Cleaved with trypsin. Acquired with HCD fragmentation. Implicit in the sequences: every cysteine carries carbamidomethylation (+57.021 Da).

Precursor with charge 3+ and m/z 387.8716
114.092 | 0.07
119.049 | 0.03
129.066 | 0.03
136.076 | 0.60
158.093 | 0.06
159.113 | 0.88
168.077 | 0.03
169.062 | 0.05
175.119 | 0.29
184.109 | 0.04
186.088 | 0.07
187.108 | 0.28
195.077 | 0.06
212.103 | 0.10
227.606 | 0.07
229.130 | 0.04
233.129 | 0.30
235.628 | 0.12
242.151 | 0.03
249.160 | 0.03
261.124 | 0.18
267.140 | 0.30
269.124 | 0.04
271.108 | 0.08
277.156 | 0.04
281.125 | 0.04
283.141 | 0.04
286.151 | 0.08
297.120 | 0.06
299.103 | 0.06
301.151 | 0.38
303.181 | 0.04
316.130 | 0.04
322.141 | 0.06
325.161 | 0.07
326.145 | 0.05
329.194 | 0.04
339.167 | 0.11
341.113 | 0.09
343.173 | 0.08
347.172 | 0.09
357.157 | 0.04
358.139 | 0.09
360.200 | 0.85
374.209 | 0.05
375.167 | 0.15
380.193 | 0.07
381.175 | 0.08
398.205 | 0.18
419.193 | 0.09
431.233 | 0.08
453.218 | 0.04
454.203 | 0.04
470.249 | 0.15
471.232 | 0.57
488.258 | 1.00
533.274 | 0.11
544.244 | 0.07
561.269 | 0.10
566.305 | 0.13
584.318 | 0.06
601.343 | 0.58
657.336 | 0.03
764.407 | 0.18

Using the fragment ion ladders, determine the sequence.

Precursor neutral mass is 1160.593 Da (m/z 387.8716, charge state 3+).

y series, read from the C-terminus, starting from water plus a proton (19.018):
y1 175.119: +156.101 = R
y2 303.181: +128.062 = Q
y3 360.200: +57.019 = G
y4 488.258: +128.058 = Q
y5 601.343: +113.085 = L/I
y6 764.407: +163.064 = Y
From the final y ion to the full peptide (MH+): 397.19 = a gap of unknown composition

b ladder, starting at 1.007 for a proton, read from the N-terminus:
b2 187.108: +186.101 = a gap that could be S + V
b3 301.151: +114.043 = N
b4 398.205: +97.054 = P
b5 561.269: +163.064 = Y

Together the steps give [186.101]NPYLQGQR, with each open stretch written as its mass. Each L may be isoleucine.

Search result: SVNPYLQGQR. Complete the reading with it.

186.101 Da is SV, whose residues add up to 186.100.
Peptide mass: 1160.594 Da (calculated).

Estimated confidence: very strong, 99%
Fragment annotation:
imm. Y 136.08
y1-NH3 158.09
a2 159.11
y1 175.12
internal-NP-CO 184.11
internal-QG 186.09
b2 187.11
internal-NP 212.10
internal-PY-CO 233.13
internal-LQ 242.15
internal-YL-CO 249.16
internal-PY 261.12
internal-YL 277.16
b3-H2O 283.14
y2-NH3 286.15
b3 301.15
y2 303.18
y3-NH3 343.17
y3 360.20
internal-PYL 374.21
internal-NPY 375.17
b4-H2O 380.19
b4-NH3 381.18
b4 398.21
y7^2 431.23
y4-H2O 470.25
y4-NH3 471.23
y4 488.26
a5 533.27
b5-NH3 544.24
b5 561.27
y5-NH3 584.32
y5 601.34
y6 764.41